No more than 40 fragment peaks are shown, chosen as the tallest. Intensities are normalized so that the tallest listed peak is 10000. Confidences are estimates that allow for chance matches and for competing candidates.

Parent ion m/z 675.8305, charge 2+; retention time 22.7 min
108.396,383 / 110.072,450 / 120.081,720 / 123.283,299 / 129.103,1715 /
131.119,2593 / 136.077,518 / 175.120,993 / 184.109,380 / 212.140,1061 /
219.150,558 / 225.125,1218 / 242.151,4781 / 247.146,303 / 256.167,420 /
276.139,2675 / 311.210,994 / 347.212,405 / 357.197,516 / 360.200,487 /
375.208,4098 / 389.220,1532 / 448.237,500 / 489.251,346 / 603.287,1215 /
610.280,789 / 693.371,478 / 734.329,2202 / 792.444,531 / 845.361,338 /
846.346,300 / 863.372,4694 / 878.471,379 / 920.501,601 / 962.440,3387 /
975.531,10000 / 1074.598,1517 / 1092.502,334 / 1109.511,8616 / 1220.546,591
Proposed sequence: LQFVEMNEANR 99%
Mods: none | Monoisotopic mass: 1349.6398 Da | Precursor mass error: +4.9 ppm | Bond coverage: 7 of 10 | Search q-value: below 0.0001 | Source protein: Glycolate oxidase iron-sulfur subunit (DEACI_0107, A0A8S0WKM8) | Precursor neutral mass: 1349.646 Da
Fragment annotation: 120.081 -> immonium F, 175.120 -> y1, 219.150 -> int FV-CO, 225.125 -> b2-NH3, 242.151 -> b2, 247.146 -> int FV, 360.200 -> y3, 389.220 -> b3, 603.287 -> y5, 610.280 -> y10-H2O++, 734.329 -> y6, 845.361 -> y7-H2O, 846.346 -> y7-NH3, 863.372 -> y7, 962.440 -> y8, 1109.511 -> y9, 1220.546 -> y10-NH3

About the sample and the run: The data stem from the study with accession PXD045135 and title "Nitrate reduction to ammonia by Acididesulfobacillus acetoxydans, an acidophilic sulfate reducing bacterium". Sample species: Acididesulfobacillus acetoxydans. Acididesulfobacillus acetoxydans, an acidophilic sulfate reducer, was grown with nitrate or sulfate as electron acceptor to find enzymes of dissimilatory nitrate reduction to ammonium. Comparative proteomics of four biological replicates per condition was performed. Experimental condition: strain: DSM 29876; material: cells; medium: anoxic basal medium with glycerol and yeast extract; time: mid-exponential phase; treatment: nitrate as electron acceptor (20 mM nitrate). The sample was digested using trypsin. Data were collected with HCD fragmentation on Orbitrap Exploris 480.